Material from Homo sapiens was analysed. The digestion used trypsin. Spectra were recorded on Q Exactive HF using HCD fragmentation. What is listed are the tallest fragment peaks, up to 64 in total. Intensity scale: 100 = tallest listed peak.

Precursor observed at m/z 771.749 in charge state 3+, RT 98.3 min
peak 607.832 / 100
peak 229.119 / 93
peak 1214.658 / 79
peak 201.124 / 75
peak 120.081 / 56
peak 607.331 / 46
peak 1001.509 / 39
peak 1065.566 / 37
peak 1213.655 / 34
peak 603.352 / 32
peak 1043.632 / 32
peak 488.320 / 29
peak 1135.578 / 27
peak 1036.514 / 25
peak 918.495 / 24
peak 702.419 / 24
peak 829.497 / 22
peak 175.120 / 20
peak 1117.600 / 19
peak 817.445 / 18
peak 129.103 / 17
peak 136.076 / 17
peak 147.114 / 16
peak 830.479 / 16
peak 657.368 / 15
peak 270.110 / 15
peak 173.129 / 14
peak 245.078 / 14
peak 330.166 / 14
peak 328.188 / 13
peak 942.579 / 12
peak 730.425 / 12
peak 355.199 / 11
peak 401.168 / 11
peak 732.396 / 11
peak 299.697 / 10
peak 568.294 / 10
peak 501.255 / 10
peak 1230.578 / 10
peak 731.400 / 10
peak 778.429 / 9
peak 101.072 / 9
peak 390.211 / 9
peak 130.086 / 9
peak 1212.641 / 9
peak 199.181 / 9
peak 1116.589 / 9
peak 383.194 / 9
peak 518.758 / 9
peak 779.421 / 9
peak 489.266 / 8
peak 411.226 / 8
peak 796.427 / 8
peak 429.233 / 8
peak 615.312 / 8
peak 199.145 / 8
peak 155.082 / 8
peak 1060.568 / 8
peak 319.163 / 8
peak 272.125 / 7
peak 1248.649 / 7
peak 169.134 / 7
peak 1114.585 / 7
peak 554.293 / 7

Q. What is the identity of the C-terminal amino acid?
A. R, arginine.

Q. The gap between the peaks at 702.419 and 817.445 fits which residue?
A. It works out to 115.026, which fits aspartate (D) (residue mass 115.027).

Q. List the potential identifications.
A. ENILHVSENVIFTDVN[Deamidated]SILR (confidence 0.98)

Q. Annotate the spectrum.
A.
120.081  immonium F
607.331  b5
1065.566  y9
603.352  y5
488.320  y4
1135.578  b10
1036.514  b9
918.495  y8
702.419  y6
175.120  y1
817.445  y7
568.294  b10 2+
518.758  b9 2+
1248.649  b11

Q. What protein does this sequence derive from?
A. Bifunctional glutamate/proline--tRNA ligase (EPRS1, P07814), residues 37 to 56.

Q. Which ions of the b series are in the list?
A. b5, b9, b10 and b11.

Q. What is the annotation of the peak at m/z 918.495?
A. The ion at m/z 918.495 is y8, corresponding to the last 8 residues (TDVNSILR), charge 1+.

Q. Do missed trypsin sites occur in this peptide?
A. No site was missed.